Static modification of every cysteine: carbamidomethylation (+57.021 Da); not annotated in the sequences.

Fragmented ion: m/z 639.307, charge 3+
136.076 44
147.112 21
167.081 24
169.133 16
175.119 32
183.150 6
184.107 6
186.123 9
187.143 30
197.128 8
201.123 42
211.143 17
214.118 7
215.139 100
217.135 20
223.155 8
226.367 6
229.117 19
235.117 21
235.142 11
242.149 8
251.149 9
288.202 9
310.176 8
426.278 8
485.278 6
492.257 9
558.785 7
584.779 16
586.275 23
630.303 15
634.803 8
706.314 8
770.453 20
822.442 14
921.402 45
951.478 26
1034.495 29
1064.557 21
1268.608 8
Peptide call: QMLQFPHISQCEELR (99%)
Theoretical neutral mass: 1914.9080 Da
Intensity explained: 24%
Backbone bonds with an ion: 7 of 14
Precursor neutral mass: 1914.899 Da
Peak labels: 175.119 y1; 288.202 y2; 586.275 y9++; 630.303 b5-H2O; 634.803 y10++; 706.314 y5; 921.402 y7; 1034.495 y8; 1268.608 y10

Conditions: This one is from Homo sapiens. Conditions of this sample: clinical group: rheumatoid arthritis; material: CD8+ T cells; treatment: tocilizumab; time: 4 months; method: LC-MS/MS Q Exactive. The peptides come from proteins digested with trypsin. For these spectra the fragmentation method was HCD.